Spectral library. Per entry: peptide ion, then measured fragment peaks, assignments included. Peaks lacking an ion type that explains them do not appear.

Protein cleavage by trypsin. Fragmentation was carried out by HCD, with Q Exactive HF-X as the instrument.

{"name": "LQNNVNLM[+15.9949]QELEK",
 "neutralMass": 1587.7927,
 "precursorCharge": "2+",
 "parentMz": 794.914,
 "mz": [101.0726, 129.1041, 147.1147, 225.1257, 242.1529, 258.1478, 276.1590, 328.1643, 356.1968, 389.2451, 453.2166, 470.2438, 552.2814, 569.3134, 646.3469, 906.4674, 956.5198, 1020.5157, 1119.5874, 1233.6337, 1283.6719, 1330.6542, 1347.6764],
 "rel": [23, 22, 44, 34, 100, 18, 29, 18, 16, 30, 18, 17, 19, 26, 24, 33, 36, 96, 30, 21, 28, 16, 57],
 "ion": ["imm Q", "y1-H2O", "y1", "b2-NH3", "b2", "y2-H2O", "y2", "int. NNV", "b3", "y3", "b4-NH3", "b4", "b5-NH3", "b5", "y5", "y7", "y8-CH4SO", "y8", "y9", "y10", "y11-CH4SO", "y11-NH3", "y11"]}
Conf.: very high, 99%

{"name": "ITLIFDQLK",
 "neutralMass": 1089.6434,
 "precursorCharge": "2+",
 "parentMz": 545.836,
 "mz": [101.0726, 120.0826, 129.1039, 130.0881, 147.1145, 187.1466, 197.1311, 199.1832, 215.1419, 227.1784, 233.1677, 244.0943, 260.2013, 261.1627, 310.2167, 328.2278, 357.1808, 370.2494, 371.2336, 376.1902, 388.2602, 391.1660, 503.2885, 504.2477, 633.3317, 650.3594, 763.4445, 876.5302, 977.5784],
 "rel": [8, 37, 12, 6, 10, 100, 43, 30, 68, 13, 4, 5, 6, 4, 53, 11, 3, 5, 8, 3, 14, 20, 21, 13, 3, 98, 74, 89, 41],
 "ion": ["imm Q", "imm F", "y1-H2O", "y1-NH3", "y1", "a2", "b2-H2O", "int. LI-CO", "b2", "int. LI", "int. IF-CO", "int. DQ", "y2", "int. IF", "b3-H2O", "b3", "int. DQL", "y3-H2O", "y3-NH3", "int. IFD", "y3", "int. FDQ", "y4", "int. IFDQ", "y5-NH3", "y5", "y6", "y7", "y8"]}
Conf.: very high, 99%

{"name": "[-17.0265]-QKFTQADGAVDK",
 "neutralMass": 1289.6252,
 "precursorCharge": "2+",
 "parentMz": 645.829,
 "mz": [120.0822, 129.1039, 130.0882, 147.1146, 215.1050, 222.1269, 240.1372, 262.1431, 359.2107, 361.2134, 369.1960, 387.2074, 470.2449, 488.2592, 489.2722, 604.3056, 616.3171, 636.8257, 637.3180, 675.3398, 786.3753, 802.3818, 803.3934, 904.4500, 1051.5162],
 "rel": [17, 92, 22, 47, 10, 31, 97, 71, 14, 25, 39, 59, 13, 31, 56, 39, 16, 26, 30, 100, 27, 16, 37, 74, 45],
 "ion": ["imm F", "y1-H2O", "y1-NH3", "y1", "int. VD", "b2-H2O", "b2", "y2", "a3", "y3", "b3-H2O", "b3", "b4-H2O", "b4", "y5", "y6", "b5", "precursor-H2O^2", "precursor-NH3^2", "y7", "y8-NH3", "b7", "y8", "y9", "y10"]}
Conf.: very high, 99%

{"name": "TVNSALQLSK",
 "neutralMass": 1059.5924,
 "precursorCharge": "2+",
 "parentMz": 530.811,
 "mz": [101.0726, 129.1040, 130.0881, 147.1147, 159.0784, 173.1307, 186.1254, 201.1259, 202.0849, 214.1216, 234.1479, 242.1533, 272.1623, 273.1226, 313.1918, 315.1703, 347.2335, 386.2083, 458.2672, 475.2940, 588.3794, 659.4163, 746.4501, 842.4813, 843.4692, 860.4945],
 "rel": [7, 18, 6, 13, 3, 100, 3, 22, 4, 3, 5, 4, 2, 5, 2, 3, 6, 4, 2, 6, 8, 7, 11, 3, 7, 44],
 "ion": ["imm Q", "y1-H2O", "y1-NH3", "y1", "int. SA", "a2", "int. VN-CO", "b2", "int. NS", "int. VN", "y2", "int. LQ", "int. SAL", "int. NSA", "int. ALQ", "b3", "y3", "int. NSAL", "y4-NH3", "y4", "y5", "y6", "y7", "y8-H2O", "y8-NH3", "y8"]}
Conf.: very high, 99%

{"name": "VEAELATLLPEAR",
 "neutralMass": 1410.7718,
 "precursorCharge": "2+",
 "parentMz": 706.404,
 "mz": [102.0565, 175.1214, 199.1830, 201.0907, 201.1257, 211.1471, 227.1050, 227.1790, 229.1212, 243.1357, 246.1590, 282.1478, 300.1591, 314.1752, 330.1336, 429.2038, 443.2174, 455.2292, 472.2570, 542.2852, 585.3425, 698.4299, 799.4771, 870.5148, 983.5999, 1112.6449, 1183.6831],
 "rel": [13, 17, 30, 29, 58, 14, 13, 11, 86, 9, 28, 10, 41, 24, 22, 28, 13, 14, 86, 13, 62, 36, 84, 100, 40, 17, 25],
 "ion": ["imm E", "y1", "int. LL-CO", "int. EA", "a2", "int. LP", "int. PE", "int. LL", "b2", "int. EL", "y2", "b3-H2O", "b3", "int. AEL", "int. EAE", "b4", "int. EAEL", "y4-NH3", "y4", "b5", "y5", "y6", "y7", "y8", "y9", "y10", "y11"]}
Conf.: very high, 99%